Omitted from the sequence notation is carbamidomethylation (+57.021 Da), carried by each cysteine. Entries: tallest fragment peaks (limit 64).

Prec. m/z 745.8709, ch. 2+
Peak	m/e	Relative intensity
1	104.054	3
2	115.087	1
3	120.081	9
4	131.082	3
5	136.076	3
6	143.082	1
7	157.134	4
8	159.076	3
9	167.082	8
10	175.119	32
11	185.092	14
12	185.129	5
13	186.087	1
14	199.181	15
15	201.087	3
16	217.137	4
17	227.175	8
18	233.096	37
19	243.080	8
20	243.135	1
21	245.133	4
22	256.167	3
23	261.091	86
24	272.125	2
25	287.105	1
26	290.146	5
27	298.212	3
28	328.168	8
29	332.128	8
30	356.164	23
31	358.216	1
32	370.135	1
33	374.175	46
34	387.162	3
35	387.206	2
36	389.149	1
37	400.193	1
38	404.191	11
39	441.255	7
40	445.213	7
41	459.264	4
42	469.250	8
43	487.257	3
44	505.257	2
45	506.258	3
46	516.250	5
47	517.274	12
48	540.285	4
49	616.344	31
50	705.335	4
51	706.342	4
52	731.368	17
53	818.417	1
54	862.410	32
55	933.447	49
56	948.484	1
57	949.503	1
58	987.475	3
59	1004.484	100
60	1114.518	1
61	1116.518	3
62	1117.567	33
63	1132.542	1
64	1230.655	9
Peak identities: 104.05 immonium M; 115.09 internal-AA-CO; 143.08 internal-AA; 157.13 internal-IA-CO; 175.12 y1; 185.13 internal-IA; 199.18 internal-LI-CO; 217.14 internal-ML-CO; 227.18 internal-LI; 233.10 a2; 243.08 b2-H2O; 245.13 internal-ML; 256.17 internal-IAA; 261.09 b2; 290.15 y2; 298.21 internal-LIA; 356.16 b3-H2O; 358.22 internal-MLI; 374.18 b3; 387.16 y3-NH3; 387.21 internal-IAAM; 389.15 internal-AAMD; 404.19 y3; 459.26 a4; 469.25 b4-H2O; 487.26 b4; 517.27 y4; 540.29 b5-H2O; 616.34 y5; 731.37 y6; 862.41 y7; 933.45 y8; 1004.48 y9; 1117.57 y10; 1230.66 y11
Proposed peptide: EMLIAAMDVLNDR, very high
Formula: C62H107N17O21S2
Theoretical neutral mass: 1489.7269 Da
Mass error: +0.2 ppm
Bond coverage: 11 of 12
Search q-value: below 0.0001
Order not fixed by the main ion series: E1-M2

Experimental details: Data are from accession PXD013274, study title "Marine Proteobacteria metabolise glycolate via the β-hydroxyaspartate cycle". Sample from Paracoccus denitrificans PD1222. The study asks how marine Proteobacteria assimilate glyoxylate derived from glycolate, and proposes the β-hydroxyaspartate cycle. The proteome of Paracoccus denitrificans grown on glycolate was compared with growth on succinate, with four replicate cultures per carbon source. Sample conditions: strain: PD1222; material: cells; time: mid-exponential phase; extract: SDS lysate, tryptic peptides (SP3). enzyme=trypsin. Source instrument: Q Exactive.